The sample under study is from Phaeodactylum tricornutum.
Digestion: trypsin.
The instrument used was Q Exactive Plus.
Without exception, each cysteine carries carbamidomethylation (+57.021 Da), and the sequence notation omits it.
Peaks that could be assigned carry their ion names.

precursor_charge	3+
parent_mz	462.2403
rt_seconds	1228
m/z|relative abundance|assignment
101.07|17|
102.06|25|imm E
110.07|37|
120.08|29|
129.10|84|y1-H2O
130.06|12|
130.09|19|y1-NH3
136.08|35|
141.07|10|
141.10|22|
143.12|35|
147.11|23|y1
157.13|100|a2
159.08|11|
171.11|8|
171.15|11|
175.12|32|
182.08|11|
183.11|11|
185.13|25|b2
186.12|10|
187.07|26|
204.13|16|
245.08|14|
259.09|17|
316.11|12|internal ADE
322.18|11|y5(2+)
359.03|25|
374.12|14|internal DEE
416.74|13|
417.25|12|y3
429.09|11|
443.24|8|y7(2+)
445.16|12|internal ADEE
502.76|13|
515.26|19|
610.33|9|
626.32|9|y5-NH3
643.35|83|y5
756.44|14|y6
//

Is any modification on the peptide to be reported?
Modifications to report: none.

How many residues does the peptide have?
12 residues.

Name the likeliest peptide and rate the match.
AIADEELPENRK, confident

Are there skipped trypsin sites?
n = 1; after R11.

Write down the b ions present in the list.
b2.

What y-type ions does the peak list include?
y1, y3, y5, y6 and y7.